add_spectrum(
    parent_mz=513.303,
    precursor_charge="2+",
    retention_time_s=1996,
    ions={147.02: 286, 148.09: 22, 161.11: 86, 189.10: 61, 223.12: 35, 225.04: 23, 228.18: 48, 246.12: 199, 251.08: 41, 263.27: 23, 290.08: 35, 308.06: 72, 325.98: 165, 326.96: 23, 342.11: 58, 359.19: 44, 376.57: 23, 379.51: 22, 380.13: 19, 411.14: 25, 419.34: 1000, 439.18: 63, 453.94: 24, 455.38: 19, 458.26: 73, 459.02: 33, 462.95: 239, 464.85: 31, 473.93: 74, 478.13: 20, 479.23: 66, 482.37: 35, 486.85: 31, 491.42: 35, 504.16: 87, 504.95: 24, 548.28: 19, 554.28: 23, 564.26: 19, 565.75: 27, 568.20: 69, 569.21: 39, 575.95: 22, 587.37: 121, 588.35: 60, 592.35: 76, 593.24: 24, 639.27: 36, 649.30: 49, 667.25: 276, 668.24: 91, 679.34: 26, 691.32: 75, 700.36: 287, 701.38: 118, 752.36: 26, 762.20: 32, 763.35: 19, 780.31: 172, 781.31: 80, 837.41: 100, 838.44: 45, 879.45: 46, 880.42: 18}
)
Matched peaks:
m/z 419.34: y7++
m/z 700.36: y6
m/z 147.02: y1
m/z 667.25: b6
m/z 462.95: y8++
m/z 246.12: y2
m/z 780.31: b7
m/z 325.98: b3
m/z 587.37: y5
m/z 701.38: y6 isotope
m/z 837.41: y7
m/z 668.24: b6 isotope
m/z 504.16: prec-H2O++
m/z 161.11: a2
m/z 781.31: b7 isotope
m/z 458.26: y4
m/z 308.06: b3-H2O
m/z 568.20: b5
m/z 439.18: b4
m/z 189.10: b2
m/z 588.35: y5 isotope
m/z 649.30: b6-H2O
m/z 228.18: y2-H2O
m/z 879.45: b8
m/z 838.44: y7 isotope
m/z 359.19: y3
m/z 639.27: a6
m/z 752.36: a7
m/z 411.14: a4
m/z 880.42: b8 isotope
Matches:
* TSHIEVIVK [confident]
Modifications: none | Elemental formula: C46H80N12O14 | Calculated mass: 1024.5917 Da | Matched intensity: 78% | Cleavages seen: 8 of 8 | Protein match: Large ribosomal subunit protein uL22 (rplV, D6GQ67) | Protein positions: 104-112 | Species: Filifactor alocis | Observed mass: 1024.591 Da | Order not shown by the fragments: none

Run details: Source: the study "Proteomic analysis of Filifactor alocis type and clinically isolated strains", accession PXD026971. Sample source (organism): Filifactor alocis. Sample details: material: cells; medium: fastidious anaerobe agar; time: 3 days; extract: tryptic digest (PreOmics iST). Digestion protease: trypsin. Fragmentation: HCD; instrument: Orbitrap Fusion. Fragments were measured at unit resolution, so match them within 0.5 m/z.